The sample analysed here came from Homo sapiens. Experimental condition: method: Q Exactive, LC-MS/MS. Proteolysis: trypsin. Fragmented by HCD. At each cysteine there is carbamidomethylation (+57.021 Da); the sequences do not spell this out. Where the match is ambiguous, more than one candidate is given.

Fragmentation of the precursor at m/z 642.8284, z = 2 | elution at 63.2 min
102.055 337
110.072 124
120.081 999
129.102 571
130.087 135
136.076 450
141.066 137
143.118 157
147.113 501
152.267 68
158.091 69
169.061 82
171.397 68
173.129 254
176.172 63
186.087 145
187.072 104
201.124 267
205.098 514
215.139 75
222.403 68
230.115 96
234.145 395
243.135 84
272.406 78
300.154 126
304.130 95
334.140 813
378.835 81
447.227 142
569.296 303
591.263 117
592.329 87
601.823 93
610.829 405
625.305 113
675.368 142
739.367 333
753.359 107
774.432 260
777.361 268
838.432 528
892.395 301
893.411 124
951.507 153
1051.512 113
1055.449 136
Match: FGELVM(+15.99)TKESK, 99%
Mods: oxidation on M6; Calculated monoisotopic mass: 1283.6431 Da; Precursor error: -0.7 ppm; Explained intensity: 67%; Backbone bonds with an ion: 8 of 10; Species: Homo sapiens; Measured neutral mass: 1283.642 Da; Stretches of unproven order: T7-E9
Peak assignments: {"102.06": "immonium E", "120.08": "immonium F", "129.10": "y1-H2O", "130.09": "y1-NH3", "147.11": "y1", "169.06": "internal-GE-H2O", "187.07": "internal-GE", "205.10": "b2", "215.14": "internal-EL-CO", "234.15": "y2", "243.14": "internal-EL", "300.15": "internal-GEL", "334.14": "b3", "447.23": "b4", "569.30": "y10 2+", "592.33": "y5", "610.83": "p-CH4SO 2+", "675.37": "y6-CH4SO", "739.37": "y6", "774.43": "y7-CH4SO", "838.43": "y7", "951.51": "y8", "1051.51": "b9"}